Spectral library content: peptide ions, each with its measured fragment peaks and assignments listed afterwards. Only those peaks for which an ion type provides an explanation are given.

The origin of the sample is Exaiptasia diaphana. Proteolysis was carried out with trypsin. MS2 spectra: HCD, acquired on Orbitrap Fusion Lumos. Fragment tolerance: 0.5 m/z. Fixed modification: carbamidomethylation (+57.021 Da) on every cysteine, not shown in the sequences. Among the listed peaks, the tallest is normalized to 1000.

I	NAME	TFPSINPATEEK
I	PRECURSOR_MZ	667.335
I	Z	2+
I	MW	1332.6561
- productMz 221.17, I 1000, label a2
- productMz 543.46, I 889, label y10^2+
- productMz 674.41, I 737, label y6
- productMz 120.09, I 564, label immonium F
- productMz 1085.60, I 542, label y10
- productMz 1086.58, I 469, label y10 13C
- productMz 788.40, I 442, label y7
- productMz 988.59, I 438, label y9
- productMz 129.13, I 333, label y1-H2O
- productMz 901.51, I 316, label y8
- productMz 147.08, I 308, label y1
- productMz 258.14, I 271, label y2-H2O
- productMz 675.38, I 187, label y6 13C
- productMz 789.37, I 176, label y7 13C
- productMz 249.17, I 161, label b2
- productMz 902.45, I 159, label y8 13C
- productMz 276.12, I 133, label y2
- productMz 989.54, I 133, label y9 13C
- productMz 658.44, I 106, label precursor-H2O^2+
Chance of being right: 0.99

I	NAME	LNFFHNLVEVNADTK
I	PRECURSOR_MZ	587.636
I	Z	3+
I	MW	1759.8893
- productMz 120.15, I 1000, label immonium F
- productMz 129.17, I 941, label y1-H2O
- productMz 776.46, I 491, label y7
- productMz 548.36, I 429, label y5
- productMz 147.16, I 427, label y1
- productMz 248.19, I 353, label y2
- productMz 228.23, I 344, label b2
- productMz 767.65, I 312, label y13^2+
- productMz 777.37, I 309, label y7 13C
- productMz 773.48, I 286, label b6
- productMz 647.41, I 283, label y6
- productMz 414.27, I 276, label y11^3+
- productMz 824.76, I 271, label y14^2+
- productMz 886.48, I 264, label b7
- productMz 620.53, I 263, label y11^2+
- productMz 659.43, I 261, label b5
- productMz 875.55, I 258, label y8
- productMz 387.41, I 255, label b6^2+
- productMz 211.19, I 255, label b2-NH3
Chance of being right: 0.99

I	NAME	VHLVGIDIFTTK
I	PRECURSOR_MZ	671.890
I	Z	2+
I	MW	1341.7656
- productMz 237.17, I 1000, label b2
- productMz 350.30, I 602, label b3
- productMz 1106.72, I 532, label y10
- productMz 993.60, I 490, label y9
- productMz 129.20, I 398, label y1-H2O
- productMz 894.56, I 357, label y8
- productMz 120.12, I 326, label immonium F
- productMz 1107.68, I 315, label y10 13C
- productMz 622.53, I 294, label y11^2+
- productMz 609.41, I 226, label y5
- productMz 147.17, I 215, label y1
- productMz 496.35, I 204, label y4
- productMz 209.16, I 192, label a2
- productMz 895.59, I 161, label y8 13C
- productMz 332.22, I 143, label b3-H2O or y3-NH3
- productMz 349.25, I 138, label y3
- productMz 724.42, I 122, label y6
- productMz 591.40, I 119, label y5-H2O
- productMz 248.21, I 117, label y2
- productMz 351.29, I 116, label b3 13C
- productMz 876.58, I 114, label y8-H2O
- productMz 734.49, I 103, label b7
Chance of being right: 0.99